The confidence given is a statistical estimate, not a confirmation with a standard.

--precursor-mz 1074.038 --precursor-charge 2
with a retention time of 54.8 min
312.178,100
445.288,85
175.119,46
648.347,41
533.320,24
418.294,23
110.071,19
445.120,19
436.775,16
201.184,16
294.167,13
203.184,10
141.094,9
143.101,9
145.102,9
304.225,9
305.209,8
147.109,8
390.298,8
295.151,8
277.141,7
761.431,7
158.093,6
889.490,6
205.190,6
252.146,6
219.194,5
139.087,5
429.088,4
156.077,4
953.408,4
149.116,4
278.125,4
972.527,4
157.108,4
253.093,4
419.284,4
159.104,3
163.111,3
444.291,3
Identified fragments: 175.119 -> y1 +R; 312.178 -> y2 +H; 418.294 -> b1 +(itraq8)-I; 533.320 -> b2 +D; 648.347 -> b3 +D; 761.431 -> b4 +L; 889.490 -> b5 +Q; 157.108 -> y1-H2O; 158.093 -> y1-NH3; 294.167 -> y2-H2O; 295.151 -> y2-NH3; 972.527 -> b6-CH4SO; 390.298 -> a1; 253.093 -> internal-DH; 110.071 -> immonium H; 305.209 -> whole tag
Putative peptide: (itraq8)-IDDLQM(ox)VLNQTEDHR
ID confidence: almost certain
Close rivals: none
Mods: an iTRAQ 8-plex tag on the N-terminus and oxidation on M6 | Backbone bonds with an ion: 7 of 14 | Protein: V-type proton ATPase 116 kDa subunit a 1 (Atp6v0a1, P25286) | Precursor neutral mass: 2146.061 Da | Residues the ladder does not order: M6-D13

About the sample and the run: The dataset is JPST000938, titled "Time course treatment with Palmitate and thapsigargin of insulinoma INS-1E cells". The sample was obtained from Rattus rattus. Recorded for this sample: material: INS-1E insulinoma cells; strain: INS-1E. Digestion enzyme: trypsin. The spectra come from LTQ Orbitrap Velos, and fragmentation was by HCD.